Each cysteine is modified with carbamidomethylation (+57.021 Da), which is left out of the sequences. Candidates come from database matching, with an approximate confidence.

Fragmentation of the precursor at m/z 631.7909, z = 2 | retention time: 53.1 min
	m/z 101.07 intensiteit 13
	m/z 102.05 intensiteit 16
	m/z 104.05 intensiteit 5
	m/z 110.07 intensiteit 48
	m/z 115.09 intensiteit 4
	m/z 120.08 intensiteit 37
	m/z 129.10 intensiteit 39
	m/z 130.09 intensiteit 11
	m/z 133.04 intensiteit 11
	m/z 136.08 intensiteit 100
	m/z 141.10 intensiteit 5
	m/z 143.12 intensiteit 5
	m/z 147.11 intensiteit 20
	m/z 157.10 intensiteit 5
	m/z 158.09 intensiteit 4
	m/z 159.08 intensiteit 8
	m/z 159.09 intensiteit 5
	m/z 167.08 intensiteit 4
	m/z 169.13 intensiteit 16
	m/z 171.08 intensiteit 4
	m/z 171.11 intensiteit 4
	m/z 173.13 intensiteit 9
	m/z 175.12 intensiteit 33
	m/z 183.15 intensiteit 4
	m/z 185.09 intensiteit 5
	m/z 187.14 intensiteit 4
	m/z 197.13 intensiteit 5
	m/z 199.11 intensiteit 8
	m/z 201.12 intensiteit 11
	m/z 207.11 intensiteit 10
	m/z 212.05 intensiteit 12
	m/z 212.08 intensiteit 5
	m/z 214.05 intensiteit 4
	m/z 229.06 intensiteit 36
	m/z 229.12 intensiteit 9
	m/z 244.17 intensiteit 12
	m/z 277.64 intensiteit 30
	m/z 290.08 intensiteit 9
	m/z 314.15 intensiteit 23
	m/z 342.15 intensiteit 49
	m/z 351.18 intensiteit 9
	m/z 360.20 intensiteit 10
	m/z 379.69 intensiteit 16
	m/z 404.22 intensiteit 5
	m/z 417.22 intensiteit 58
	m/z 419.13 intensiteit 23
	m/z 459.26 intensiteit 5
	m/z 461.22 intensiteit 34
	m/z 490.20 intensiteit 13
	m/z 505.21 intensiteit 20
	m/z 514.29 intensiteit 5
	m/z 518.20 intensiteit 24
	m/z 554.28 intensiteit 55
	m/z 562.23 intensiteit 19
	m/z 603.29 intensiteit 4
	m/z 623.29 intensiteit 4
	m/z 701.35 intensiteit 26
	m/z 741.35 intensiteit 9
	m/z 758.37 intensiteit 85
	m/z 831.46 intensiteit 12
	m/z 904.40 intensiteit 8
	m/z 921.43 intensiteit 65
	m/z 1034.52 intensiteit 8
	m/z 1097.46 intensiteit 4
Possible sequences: {"MN[Ammonia-loss]LYGFHGGQR": "70%", "anything else": "30%"}
Precursor neutral mass: 1261.567 Da
Ion assignments:
101.07	immonium Q
104.05	immonium M
110.07	immonium H
120.08	immonium F
136.08	immonium Y
158.09	y1-17
175.12	y1
229.06	b2
277.64	y5^2+
314.15	a3
342.15	b3
351.18	y6^2+
360.20	y3
379.69	y7^2+
417.22	y4
461.22	y8^2+
505.21	b4
554.28	y5
562.23	b5
701.35	y6
741.35	y7-17
758.37	y7
904.40	y8-17
921.43	y8
1034.52	y9

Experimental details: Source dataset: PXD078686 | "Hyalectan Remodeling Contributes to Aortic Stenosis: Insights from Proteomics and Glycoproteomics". The sample comes from Homo sapiens. Human aortic valve leaflets from heart transplant donors (controls) and from patients with calcific aortic valve disease, the latter split into noncalcified and calcified regions, were profiled by extracellular matrix proteomics to study hyalectan remodelling. This dataset holds the guanidine hydrochloride (core matrisome) extracts. Sample details: material: aortic valve leaflet; extract: 4 M guanidine hydrochloride extract (core matrisome), deglycosylated. The digesting enzyme was trypsin. Instrument used: Q Exactive HF. Fragmentation used: HCD.